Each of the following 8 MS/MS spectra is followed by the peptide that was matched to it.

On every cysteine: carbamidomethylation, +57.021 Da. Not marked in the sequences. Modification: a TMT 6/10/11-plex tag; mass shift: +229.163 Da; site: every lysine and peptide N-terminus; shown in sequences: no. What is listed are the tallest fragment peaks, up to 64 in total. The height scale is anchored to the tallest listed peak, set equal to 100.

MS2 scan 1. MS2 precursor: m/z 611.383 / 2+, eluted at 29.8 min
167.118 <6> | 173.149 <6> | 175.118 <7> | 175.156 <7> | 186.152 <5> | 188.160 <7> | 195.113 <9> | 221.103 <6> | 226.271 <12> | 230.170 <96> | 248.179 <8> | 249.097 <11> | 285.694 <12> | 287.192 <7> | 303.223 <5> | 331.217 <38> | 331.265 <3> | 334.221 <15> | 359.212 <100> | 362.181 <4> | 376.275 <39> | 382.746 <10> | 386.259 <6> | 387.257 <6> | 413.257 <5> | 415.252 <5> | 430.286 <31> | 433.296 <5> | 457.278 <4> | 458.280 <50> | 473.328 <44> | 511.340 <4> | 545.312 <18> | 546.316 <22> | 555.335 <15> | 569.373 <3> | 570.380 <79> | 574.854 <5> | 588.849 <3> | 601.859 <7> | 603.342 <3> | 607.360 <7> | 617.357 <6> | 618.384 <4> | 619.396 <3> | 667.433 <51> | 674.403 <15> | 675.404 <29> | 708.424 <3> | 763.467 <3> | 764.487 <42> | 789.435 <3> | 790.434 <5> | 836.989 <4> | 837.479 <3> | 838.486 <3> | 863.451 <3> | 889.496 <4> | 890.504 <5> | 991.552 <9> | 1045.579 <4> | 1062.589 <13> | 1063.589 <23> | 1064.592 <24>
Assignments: 376.275 (y1) | 473.328 (y2) | 570.380 (y3) | 667.433 (y4) | 334.221 (y4++) | 764.487 (y5) | 382.746 (y5++) | 359.212 (b1) | 458.280 (b2) | 555.335 (b3) | 331.217 (a1) | 430.286 (a2) | 167.118 (int(PP-CO)) | 195.113 (int(PP)) | 230.170 (whole tag)
Putative peptide: EVPPPPK [0.98]
Matched intensity: 63%
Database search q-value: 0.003

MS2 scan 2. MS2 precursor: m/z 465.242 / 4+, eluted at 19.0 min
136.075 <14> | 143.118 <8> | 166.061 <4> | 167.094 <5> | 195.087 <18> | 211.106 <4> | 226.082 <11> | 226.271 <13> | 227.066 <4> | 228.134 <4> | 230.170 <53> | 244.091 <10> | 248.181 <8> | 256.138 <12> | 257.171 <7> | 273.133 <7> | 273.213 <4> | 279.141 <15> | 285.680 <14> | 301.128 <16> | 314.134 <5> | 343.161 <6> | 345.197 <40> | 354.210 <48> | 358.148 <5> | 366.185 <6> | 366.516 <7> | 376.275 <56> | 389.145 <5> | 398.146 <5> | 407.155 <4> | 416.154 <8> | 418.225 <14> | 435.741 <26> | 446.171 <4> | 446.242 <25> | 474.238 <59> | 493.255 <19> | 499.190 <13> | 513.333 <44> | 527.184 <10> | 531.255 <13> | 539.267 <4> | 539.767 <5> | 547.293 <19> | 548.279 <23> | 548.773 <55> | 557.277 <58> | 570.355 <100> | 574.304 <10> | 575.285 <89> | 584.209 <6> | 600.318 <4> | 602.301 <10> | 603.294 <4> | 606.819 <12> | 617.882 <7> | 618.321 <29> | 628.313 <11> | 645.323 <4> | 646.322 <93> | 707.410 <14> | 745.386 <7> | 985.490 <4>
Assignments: 376.275 (y1) | 513.333 (y2) | 257.171 (y2++) | 570.355 (y3) | 285.680 (y3++) | 707.410 (y4) | 354.210 (y4++) | 435.741 (y5++) | 493.255 (y6++) | 557.277 (y7++) | 606.819 (y8++) | 345.197 (b1) | 474.238 (b2) | 575.285 (b3) | 646.322 (b4) | 745.386 (b5) | 548.279 (y7-H2O++) | 548.773 (y7-NH3++) | 628.313 (b4-H2O) | 446.242 (a2) | 547.293 (a3) | 167.094 (int(HG-CO)) | 195.087 (int(HG)) | 228.134 (int(VQ)) | 244.091 (int(QD)) | 273.133 (int(YH-CO)) | 301.128 (int(YH)) | 343.161 (int(VQD)) | 358.148 (int(YHG)) | 407.155 (int(QDY)) | 416.154 (int(DYH)) | 136.075 (imm. Y) | 230.170 (whole tag)
Putative peptide: DETAVQDYHGHK [0.99]
Matched intensity: 79%
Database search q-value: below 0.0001

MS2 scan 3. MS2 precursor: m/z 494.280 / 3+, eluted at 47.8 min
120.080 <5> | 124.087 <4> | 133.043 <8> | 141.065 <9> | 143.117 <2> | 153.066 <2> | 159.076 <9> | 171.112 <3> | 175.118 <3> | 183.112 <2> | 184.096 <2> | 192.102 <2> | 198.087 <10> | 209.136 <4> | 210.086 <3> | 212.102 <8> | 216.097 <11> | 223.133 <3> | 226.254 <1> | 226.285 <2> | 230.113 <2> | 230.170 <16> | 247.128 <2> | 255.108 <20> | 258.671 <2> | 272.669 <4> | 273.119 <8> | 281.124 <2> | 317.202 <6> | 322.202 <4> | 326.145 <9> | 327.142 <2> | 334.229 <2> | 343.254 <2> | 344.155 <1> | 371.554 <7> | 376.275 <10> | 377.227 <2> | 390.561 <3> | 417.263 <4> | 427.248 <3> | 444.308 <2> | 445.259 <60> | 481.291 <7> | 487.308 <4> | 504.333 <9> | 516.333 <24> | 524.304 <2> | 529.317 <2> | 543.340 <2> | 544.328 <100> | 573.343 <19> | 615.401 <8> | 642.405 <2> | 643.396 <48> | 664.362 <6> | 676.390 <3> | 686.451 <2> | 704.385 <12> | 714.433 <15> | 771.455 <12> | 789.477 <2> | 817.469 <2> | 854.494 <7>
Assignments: 376.275 (y1) | 504.333 (y2) | 664.362 (y3) | 343.254 (b1) | 573.343 (b3) | 704.385 (b4) | 817.469 (b5) | 487.308 (y2-NH3) | 676.390 (a4) | 789.477 (a5) | 133.043 (imm. C(cam)) | 230.170 (whole tag)
Putative peptide: LTEMLCQK [0.90]
Matched intensity: 17%
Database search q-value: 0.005

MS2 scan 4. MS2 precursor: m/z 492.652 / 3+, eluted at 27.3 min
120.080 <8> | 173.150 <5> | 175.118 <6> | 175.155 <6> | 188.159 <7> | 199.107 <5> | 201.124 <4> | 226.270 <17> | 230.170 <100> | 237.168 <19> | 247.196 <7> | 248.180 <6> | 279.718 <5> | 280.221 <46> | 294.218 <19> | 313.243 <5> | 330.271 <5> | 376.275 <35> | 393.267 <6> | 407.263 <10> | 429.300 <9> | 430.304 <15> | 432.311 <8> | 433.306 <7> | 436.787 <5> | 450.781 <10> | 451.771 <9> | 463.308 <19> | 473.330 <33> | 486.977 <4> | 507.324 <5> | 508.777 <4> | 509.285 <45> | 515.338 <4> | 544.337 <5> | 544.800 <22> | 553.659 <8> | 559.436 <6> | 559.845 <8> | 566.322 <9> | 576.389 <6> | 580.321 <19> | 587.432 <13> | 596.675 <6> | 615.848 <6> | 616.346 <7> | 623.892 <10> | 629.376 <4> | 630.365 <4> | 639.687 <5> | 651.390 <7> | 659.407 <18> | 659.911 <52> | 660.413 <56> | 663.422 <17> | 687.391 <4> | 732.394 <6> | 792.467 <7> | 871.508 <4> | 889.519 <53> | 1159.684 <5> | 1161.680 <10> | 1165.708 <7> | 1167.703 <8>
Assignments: 376.275 (y1) | 463.308 (y2) | 576.389 (y3) | 663.422 (y4) | 792.467 (y5) | 889.519 (y6) | 587.432 (b1) | 294.218 (b1++) | 407.263 (b3++) | 450.781 (b4++) | 507.324 (b5++) | 871.508 (y6-H2O) | 559.436 (a1) | 486.977 (precursor-NH3+++) | 230.170 (whole tag)
Putative peptide: KPESLSK [0.99]
Matched intensity: 35%
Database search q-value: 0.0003

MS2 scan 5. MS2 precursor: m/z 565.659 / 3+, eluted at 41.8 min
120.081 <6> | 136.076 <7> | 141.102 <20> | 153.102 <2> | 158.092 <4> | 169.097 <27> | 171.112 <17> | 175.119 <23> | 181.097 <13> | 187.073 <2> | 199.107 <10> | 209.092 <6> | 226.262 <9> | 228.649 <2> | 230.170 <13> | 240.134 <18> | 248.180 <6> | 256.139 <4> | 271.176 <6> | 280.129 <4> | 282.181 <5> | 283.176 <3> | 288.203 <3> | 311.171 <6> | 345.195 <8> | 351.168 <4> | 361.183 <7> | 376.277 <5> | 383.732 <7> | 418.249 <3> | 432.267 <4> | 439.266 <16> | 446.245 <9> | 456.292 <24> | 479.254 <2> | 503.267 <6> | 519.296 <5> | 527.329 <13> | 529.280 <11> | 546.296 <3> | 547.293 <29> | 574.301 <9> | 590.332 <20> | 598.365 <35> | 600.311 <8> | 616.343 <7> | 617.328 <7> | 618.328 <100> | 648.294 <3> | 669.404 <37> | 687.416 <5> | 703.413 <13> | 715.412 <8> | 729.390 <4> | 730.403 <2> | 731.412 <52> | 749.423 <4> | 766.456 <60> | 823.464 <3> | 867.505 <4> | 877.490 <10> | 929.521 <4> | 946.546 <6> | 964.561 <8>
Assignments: 175.119 (y1) | 288.203 (y2) | 456.292 (y4) | 228.649 (y4++) | 527.329 (y5) | 598.365 (y6) | 669.404 (y7) | 766.456 (y8) | 383.732 (y8++) | 867.505 (y9) | 964.561 (y10) | 345.195 (b1) | 446.245 (b2) | 547.293 (b3) | 618.328 (b4) | 731.412 (b5) | 929.521 (b7) | 158.092 (y1-NH3) | 271.176 (y2-NH3) | 439.266 (y4-NH3) | 749.423 (y8-NH3) | 946.546 (y10-H2O) | 529.280 (b3-H2O) | 418.249 (a2) | 519.296 (a3) | 590.332 (a4) | 703.413 (a5) | 141.102 (int(PA-CO)) | 169.097 (int(PA)) | 171.112 (int(PT-CO)) | 181.097 (int(PT-H2O)) | 199.107 (int(PT)) | 240.134 (int(PAA)) | 282.181 (int(ALP)) | 311.171 (int(PAAA)) | 230.170 (whole tag)
Putative peptide: DTTALPTPAAAPAIR [0.99]
Matched intensity: 81%
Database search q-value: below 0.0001

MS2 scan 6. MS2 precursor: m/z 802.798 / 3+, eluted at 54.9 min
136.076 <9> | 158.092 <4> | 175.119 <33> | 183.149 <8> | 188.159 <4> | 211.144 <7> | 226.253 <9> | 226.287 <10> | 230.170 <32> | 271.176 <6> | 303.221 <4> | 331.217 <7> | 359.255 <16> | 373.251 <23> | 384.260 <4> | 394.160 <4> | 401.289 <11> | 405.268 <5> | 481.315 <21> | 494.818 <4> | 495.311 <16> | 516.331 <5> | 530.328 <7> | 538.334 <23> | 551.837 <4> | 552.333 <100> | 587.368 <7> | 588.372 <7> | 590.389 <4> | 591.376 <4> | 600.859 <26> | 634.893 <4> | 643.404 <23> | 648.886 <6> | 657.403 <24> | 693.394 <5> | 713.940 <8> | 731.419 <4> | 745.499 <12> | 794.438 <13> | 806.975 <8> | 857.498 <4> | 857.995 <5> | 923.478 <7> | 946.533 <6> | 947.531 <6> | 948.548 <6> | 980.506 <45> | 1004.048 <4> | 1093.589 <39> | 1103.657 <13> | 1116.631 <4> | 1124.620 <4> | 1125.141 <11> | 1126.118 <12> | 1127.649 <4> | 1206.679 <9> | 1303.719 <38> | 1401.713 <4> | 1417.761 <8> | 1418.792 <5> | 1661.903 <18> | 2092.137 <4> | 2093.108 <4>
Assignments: 175.119 (y1) | 401.289 (y3) | 530.328 (y4) | 693.394 (y5) | 794.438 (y6) | 923.478 (y7) | 980.506 (y8) | 1093.589 (y9) | 1206.679 (y10) | 1303.719 (y11) | 1417.761 (y12) | 1661.903 (y14) | 331.217 (b1) | 745.499 (b3) | 373.251 (b3++) | 495.311 (b5++) | 1103.657 (b6) | 552.333 (b6++) | 600.859 (b7++) | 657.403 (b8++) | 713.940 (b9++) | 806.975 (b11++) | 857.498 (b12++) | 1116.631 (b16++) | 158.092 (y1-NH3) | 271.176 (y2-NH3) | 384.260 (y3-NH3) | 648.886 (b8-NH3++) | 303.221 (a1) | 183.149 (int(PL-CO)) | 211.144 (int(PL)) | 394.160 (int(ETY)) | 136.076 (imm. Y) | 230.170 (whole tag) | 857.995 (b12++ isotope)
Putative peptide: TGKPFNPLLGETYELIR [0.99]
Matched intensity: 71%
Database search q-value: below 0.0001

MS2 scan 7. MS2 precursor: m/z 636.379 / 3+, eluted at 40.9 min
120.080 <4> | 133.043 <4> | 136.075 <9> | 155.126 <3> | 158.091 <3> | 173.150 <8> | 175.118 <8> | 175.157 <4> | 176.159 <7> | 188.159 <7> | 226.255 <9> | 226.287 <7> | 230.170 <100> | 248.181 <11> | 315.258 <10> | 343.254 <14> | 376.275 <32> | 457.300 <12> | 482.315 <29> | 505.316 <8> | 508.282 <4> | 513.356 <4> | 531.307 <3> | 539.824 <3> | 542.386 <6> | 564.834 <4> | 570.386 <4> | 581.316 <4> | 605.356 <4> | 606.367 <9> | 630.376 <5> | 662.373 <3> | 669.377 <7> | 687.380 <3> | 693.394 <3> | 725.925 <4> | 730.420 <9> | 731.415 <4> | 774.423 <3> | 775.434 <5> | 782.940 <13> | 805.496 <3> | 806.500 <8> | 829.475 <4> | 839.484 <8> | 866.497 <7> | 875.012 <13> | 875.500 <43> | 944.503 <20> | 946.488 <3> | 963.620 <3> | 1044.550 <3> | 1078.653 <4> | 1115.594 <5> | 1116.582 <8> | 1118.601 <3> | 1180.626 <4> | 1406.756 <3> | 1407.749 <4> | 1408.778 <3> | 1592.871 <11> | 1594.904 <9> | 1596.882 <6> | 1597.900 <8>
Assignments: 376.275 (y1) | 505.316 (y2) | 606.367 (y3) | 963.620 (y4) | 482.315 (y4++) | 1078.653 (y5) | 539.824 (y5++) | 669.377 (y7++) | 725.925 (y8++) | 782.940 (y9++) | 343.254 (b1) | 457.300 (b2) | 570.386 (b3) | 730.420 (b4) | 829.475 (b5) | 944.503 (b6) | 531.307 (y5-NH3++) | 774.423 (y9-NH3++) | 693.394 (b8-NH3++) | 315.258 (a1) | 542.386 (a3) | 630.376 (precursor-H2O+++) | 133.043 (imm. C(cam)) | 230.170 (whole tag)
Putative peptide: LNLCVDKTEK [0.99]
Matched intensity: 54%
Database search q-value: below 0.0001

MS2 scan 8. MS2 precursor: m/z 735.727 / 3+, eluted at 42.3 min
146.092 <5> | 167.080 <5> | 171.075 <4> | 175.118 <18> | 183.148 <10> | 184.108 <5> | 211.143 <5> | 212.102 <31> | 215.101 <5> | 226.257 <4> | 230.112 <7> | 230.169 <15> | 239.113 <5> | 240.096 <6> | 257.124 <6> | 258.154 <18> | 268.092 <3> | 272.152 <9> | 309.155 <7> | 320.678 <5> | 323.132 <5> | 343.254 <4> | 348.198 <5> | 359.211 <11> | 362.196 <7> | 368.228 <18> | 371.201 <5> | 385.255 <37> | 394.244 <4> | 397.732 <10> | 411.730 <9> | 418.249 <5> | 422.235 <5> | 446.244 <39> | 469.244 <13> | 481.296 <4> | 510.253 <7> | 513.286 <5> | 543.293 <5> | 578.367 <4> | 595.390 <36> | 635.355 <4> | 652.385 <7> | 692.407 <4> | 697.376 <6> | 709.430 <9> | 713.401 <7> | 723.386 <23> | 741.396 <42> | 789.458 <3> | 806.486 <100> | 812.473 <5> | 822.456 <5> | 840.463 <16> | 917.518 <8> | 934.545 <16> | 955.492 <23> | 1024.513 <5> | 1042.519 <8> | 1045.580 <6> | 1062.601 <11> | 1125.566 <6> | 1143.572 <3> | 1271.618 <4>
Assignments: 175.118 (y1) | 385.255 (y3) | 595.390 (y5) | 709.430 (y6) | 806.486 (y7) | 934.545 (y8) | 1062.601 (y9) | 359.211 (b1) | 446.244 (b2) | 543.293 (b3) | 741.396 (b5) | 840.463 (b6) | 955.492 (b7) | 1042.519 (b8) | 1143.572 (b9) | 1271.618 (b10) | 368.228 (y3-NH3) | 578.367 (y5-NH3) | 692.407 (y6-NH3) | 789.458 (y7-NH3) | 917.518 (y8-NH3) | 1045.580 (y9-NH3) | 723.386 (b5-H2O) | 822.456 (b6-H2O) | 1024.513 (b8-H2O) | 1125.566 (b9-H2O) | 418.249 (a2) | 713.401 (a5) | 812.473 (a6) | 183.148 (int(PL-CO)) | 184.108 (int(PN-CO)) | 211.143 (int(PL)) | 212.102 (int(PN)) | 215.101 (int(VD)) | 230.112 (int(TQ)) | 257.124 (int(QQ)) | 309.155 (int(PNP)) | 510.253 (int(PPTVD)) | 230.169 (whole tag)
Putative peptide: ESPPTVDSTQQPNPLPLR [0.99]
Matched intensity: 78%
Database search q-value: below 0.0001

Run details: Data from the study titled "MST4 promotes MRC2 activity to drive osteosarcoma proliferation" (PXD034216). Sample origin: Homo sapiens. Conditions of this sample: strain: SaOS-2; material: osteosarcoma cells; tmt mix: MST4 overexpression and empty vector control, three replicates each. Protease for the digest: trypsin. Mass spectrometer: Orbitrap Fusion. Fragmentation method: HCD.